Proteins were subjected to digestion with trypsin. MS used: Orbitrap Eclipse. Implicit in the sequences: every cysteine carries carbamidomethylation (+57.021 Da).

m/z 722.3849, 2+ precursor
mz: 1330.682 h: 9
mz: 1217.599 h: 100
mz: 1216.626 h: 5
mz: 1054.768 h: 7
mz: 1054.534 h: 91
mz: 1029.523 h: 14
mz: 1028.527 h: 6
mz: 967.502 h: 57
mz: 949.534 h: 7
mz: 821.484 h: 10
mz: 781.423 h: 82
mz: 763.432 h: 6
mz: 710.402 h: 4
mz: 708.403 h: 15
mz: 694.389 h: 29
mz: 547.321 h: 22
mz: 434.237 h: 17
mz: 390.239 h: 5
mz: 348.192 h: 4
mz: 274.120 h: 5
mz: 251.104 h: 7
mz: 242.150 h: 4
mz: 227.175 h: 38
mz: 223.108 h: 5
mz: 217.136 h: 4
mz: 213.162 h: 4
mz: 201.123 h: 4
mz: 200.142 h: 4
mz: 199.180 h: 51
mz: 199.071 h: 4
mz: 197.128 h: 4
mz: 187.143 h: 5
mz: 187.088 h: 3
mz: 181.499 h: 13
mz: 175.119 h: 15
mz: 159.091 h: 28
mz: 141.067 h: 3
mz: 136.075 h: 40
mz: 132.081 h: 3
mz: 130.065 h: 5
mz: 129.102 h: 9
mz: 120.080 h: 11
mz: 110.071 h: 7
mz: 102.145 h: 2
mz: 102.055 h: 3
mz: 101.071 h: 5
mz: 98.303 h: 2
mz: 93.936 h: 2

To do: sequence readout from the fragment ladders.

Since the precursor at m/z 722.3849 has charge 2+, its neutral mass is 1442.755 Da.

For the y series, read from the C-terminus and start from water plus a proton (19.018):
y1 175.119: +156.101 = R
y? 434.237: +259.118 = a gap (could be C(+57.02) + V, or K + M, or M + Q, in either order)
y? 547.321: +113.084 = L/I
y? 694.389: +147.068 = F
y? 781.423: +87.034 = S
y? 967.502: +186.079 = W
y? 1054.534: +87.032 = S
y? 1217.599: +163.065 = Y
y? 1330.682: +113.083 = L/I
Delta (MH+ - last y): 113.08 = L/I

Beginning at a proton (1.007), read the b ions from the N-terminus:
b2 227.175: +226.168 = possibly L/I + L/I
b3 390.239: +163.064 = Y

So far the sequence reads LLYSWSFL<gap 259.118>R, with masses in place of the unread parts. Any L could be I.

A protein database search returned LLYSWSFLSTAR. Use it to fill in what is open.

- STA: calculated 259.117, observed 259.118
The peptide's calculated mass is 1442.756 Da.

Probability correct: 0.99
Marked peaks: 175.12 is y1 +R, 434.24 is y4 +STA, 547.32 is y5 +L, 694.39 is y6 +F, 781.42 is y7 +S, 967.50 is y8 +W, 1054.53 is y9 +S, 1217.60 is y10 +Y, 1330.68 is y11 +L, 227.18 is b2 +LL, 390.24 is b3 +Y, 199.18 is a2, 201.12 is int LS, 223.11 is int YS-CO, 251.10 is int YS, 274.12 is int SW, 348.19 is int SFL, 120.08 is imm(F), 136.08 is imm(Y), 159.09 is imm(W)